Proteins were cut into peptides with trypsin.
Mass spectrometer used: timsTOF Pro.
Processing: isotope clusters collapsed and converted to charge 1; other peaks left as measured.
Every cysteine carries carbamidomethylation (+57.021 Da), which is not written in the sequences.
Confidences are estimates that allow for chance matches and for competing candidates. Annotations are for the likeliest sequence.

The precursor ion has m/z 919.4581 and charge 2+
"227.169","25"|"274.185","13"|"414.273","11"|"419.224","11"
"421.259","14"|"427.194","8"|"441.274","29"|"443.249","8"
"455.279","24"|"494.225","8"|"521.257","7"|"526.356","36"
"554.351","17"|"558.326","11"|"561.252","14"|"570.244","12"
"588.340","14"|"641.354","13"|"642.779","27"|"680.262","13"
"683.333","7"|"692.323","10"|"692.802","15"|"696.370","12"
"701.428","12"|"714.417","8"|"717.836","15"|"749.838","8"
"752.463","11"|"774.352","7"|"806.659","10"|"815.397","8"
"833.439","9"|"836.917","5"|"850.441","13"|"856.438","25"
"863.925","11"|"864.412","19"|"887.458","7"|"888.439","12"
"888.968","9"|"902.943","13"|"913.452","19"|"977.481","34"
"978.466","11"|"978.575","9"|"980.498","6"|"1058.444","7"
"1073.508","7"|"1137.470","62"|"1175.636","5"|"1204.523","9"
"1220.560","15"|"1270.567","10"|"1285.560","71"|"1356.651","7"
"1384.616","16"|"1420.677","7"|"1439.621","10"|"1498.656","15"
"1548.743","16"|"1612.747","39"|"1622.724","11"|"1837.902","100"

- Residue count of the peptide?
  It contains 15 residues.

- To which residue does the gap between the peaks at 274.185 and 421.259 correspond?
  The gap is 147.074, which matches phenylalanine (F), residue mass 147.068.

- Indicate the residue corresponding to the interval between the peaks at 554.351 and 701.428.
  The gap comes to 147.077. The residue that fits is phenylalanine (F), residue mass 147.068.

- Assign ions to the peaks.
  977.481 = y8, 642.779 = y10^2, 455.279 = b4, 554.351 = b5, 1220.560 = y10-CH4SO, 717.836 = y12-CH4SO^2, 1498.656 = y12, 421.259 = y3, 641.354 = y5-CH4SO, 274.185 = y2, 701.428 = b6, 692.323 = y11^2, 749.838 = y12^2, 887.458 = precursor-CH4SO^2, 774.352 = b13-NH3^2

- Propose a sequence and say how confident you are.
  LILDVFCGSQM[Oxidation]HFVR
Posterior probability: 99%
Next best: none close

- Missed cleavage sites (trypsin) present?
  Count: 0.

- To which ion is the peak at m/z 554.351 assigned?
  The identity of the m/z 554.351 peak is b5: the first 5 residues (LILDV), charge 1+.